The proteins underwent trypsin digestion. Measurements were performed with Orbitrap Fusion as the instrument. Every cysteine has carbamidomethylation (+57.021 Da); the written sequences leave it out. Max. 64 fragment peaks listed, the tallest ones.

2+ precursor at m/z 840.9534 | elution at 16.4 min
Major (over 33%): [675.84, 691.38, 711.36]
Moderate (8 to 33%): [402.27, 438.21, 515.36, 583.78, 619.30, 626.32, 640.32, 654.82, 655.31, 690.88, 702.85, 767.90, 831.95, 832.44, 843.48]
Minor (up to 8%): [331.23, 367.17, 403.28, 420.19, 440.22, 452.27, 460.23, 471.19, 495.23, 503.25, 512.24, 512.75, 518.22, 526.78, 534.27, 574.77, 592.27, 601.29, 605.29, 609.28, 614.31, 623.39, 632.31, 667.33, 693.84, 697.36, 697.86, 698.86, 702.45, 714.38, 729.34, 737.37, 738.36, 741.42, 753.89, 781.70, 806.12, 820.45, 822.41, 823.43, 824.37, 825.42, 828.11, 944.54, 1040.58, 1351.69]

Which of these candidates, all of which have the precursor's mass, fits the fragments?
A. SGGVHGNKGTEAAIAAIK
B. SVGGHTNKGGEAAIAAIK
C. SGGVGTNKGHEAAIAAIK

A fits best.

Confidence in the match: firm
Ion assignments: 711.36 b16++ | 691.38 y14++ 13C | 675.84 b15++ | 583.78 b13++ | 690.88 y14++ | 640.32 b14++ | 767.90 b17++ | 438.21 b5+ | 832.44 parent-NH3++ | 515.36 y5+ | 402.27 y4+ | 702.85 b16-NH3++ | 831.95 parent-H2O++ | 495.23 b6+ | 609.28 b7+ | 331.23 y3+ | 944.54 y10+ | 420.19 b5-H2O+ | 574.77 b13-H2O++ | 667.33 b15-NH3++ | 737.37 b8+